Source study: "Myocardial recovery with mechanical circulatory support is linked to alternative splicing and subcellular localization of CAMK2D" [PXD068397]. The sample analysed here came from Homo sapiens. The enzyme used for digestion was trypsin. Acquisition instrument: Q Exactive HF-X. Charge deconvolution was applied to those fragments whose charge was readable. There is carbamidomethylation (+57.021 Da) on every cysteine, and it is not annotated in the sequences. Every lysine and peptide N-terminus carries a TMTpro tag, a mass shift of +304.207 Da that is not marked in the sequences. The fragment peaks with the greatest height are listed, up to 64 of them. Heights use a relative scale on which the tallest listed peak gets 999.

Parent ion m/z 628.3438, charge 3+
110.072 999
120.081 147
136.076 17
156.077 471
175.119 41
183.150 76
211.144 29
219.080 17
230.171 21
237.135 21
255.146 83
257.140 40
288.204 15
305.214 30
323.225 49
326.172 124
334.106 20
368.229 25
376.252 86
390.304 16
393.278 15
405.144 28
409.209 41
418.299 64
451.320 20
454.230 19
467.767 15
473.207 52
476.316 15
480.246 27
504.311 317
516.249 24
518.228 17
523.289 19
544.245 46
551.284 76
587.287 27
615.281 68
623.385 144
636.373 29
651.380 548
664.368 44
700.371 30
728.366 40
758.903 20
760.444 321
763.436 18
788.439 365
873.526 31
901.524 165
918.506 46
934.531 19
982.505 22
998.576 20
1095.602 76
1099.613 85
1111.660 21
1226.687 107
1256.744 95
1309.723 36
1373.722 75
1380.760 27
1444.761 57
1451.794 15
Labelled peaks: 156.08 [y1 +H] | 255.15 [y2 +V] | 368.23 [y3 +L] | 982.51 [y9] | 376.25 [b1 +A] | 504.31 [b2 +Q] | 651.38 [b3 +F] | 788.44 [b4 +H] | 901.52 [b5 +L] | 998.58 [b6 +P] | 1111.66 [b7 +L] | 1226.69 [b8 +D] | 1373.72 [b9 +M[Oxidation]] | 1444.76 [b10 +A] | 237.14 [y2-H2O] | 918.51 [y9-CH4SO] | 1309.72 [b9-CH4SO] | 1380.76 [b10-CH4SO] | 1451.79 [b11-CH4SO] | 476.32 [a2] | 623.39 [a3] | 760.44 [a4] | 873.53 [a5] | 183.15 [int. LP-CO] | 211.14 [int. LP] | 219.08 [int. M[Oxidation]A] | 326.17 [int. PLD] | 334.11 [int. DM[Oxidation]A] | 405.14 [int. DM[Oxidation]AA] | 473.21 [int. PLDM[Oxidation]] | 544.25 [int. PLDM[Oxidation]A] | 615.28 [int. PLDM[Oxidation]AA] | 110.07 [immonium H] | 120.08 [immonium F] | 305.21 [intact tag]
Leading candidate: AQFHLPLDM[Oxidation]AALVH - 99%
Formula: C80[13C]7H136N20[15N]2O22S
Mass error: -0.0 ppm
Matched intensity: 82%
Bond coverage: 13 of 13
Organism: Homo sapiens